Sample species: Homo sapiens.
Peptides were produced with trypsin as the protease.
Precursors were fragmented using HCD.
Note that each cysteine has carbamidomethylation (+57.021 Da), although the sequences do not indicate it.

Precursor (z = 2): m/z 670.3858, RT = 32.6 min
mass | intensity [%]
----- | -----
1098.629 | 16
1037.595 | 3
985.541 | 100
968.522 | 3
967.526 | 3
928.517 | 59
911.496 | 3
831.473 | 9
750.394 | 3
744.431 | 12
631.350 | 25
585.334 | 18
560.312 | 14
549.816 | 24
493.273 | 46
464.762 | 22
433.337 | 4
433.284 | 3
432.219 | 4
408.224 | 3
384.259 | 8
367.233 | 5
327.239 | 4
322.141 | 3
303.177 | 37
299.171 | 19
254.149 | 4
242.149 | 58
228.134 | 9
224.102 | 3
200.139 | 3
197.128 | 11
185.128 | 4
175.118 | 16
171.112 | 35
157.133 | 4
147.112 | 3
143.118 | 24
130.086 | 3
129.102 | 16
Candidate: GLALGPSLAKEQR - 99%
Elemental formula: C58H102N18O18; Theoretical neutral mass: 1338.7619 Da; Bonds covered: 11 of 12; From protein: Zinc finger protein 408 (ZNF408, Q9H9D4); Protein positions: 60-72; Taxon: Homo sapiens; Neutral mass: 1338.757 Da
Ions assigned:
y1 175.12
y2 303.18
y3 432.22
y4 560.31
y5 631.35
y6 744.43
y7 831.47
y8 928.52
y8²⁺ 464.76
y9 985.54
y9²⁺ 493.27
y10 1098.63
y10²⁺ 549.82
y11²⁺ 585.33
b2 171.11
b3 242.15
b11 1037.60
y8-NH3 911.50
y9-H2O 967.53
y9-NH3 968.52
a2 143.12
internal LA-CO 157.13
internal LA 185.13
internal AK 200.14